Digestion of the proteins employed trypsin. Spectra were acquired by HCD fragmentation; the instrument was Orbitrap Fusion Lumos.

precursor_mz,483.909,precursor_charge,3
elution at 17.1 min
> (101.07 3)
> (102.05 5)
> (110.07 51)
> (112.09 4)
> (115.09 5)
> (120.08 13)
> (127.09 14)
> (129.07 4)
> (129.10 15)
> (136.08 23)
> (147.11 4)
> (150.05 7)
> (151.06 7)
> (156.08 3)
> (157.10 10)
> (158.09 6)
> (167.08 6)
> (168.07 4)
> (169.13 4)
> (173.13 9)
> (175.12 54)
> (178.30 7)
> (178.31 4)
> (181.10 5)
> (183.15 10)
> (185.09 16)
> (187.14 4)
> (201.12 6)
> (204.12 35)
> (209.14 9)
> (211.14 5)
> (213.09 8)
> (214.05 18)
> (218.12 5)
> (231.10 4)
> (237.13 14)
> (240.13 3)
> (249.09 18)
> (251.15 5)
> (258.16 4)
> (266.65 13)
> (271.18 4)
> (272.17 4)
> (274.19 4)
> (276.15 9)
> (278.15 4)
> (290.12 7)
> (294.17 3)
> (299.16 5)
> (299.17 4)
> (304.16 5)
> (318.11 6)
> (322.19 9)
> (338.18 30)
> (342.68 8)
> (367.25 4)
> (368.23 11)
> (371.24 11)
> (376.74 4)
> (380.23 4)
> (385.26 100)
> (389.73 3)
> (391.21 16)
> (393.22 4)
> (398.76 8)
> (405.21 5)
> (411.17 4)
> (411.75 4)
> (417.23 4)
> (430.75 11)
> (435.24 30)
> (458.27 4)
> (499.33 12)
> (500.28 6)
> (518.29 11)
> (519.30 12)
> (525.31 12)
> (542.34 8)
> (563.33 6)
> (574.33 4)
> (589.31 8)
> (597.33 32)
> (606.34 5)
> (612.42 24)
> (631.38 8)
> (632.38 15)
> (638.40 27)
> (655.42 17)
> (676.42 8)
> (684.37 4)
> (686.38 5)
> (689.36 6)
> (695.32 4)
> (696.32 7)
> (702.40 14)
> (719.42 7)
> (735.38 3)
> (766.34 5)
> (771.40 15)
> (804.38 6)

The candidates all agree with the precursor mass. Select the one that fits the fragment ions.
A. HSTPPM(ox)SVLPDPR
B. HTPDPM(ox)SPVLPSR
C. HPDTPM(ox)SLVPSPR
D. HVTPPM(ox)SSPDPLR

D, sequence HVTPPM(ox)SSPDPLR.

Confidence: firm
Interpreted peaks:
110.07 → imm. H
112.09 → imm. R-17
158.09 → y1-17
175.12 → y1
209.14 → a2
218.12 → b4^2
237.13 → b2
266.65 → b5^2
271.18 → y2-17
299.17 → y5^2
338.18 → b3
367.25 → y3-18
368.23 → y3-17
385.26 → y3
417.23 → b4-18
435.24 → b4
500.28 → y4
597.33 → y5
684.37 → y6
771.40 → y7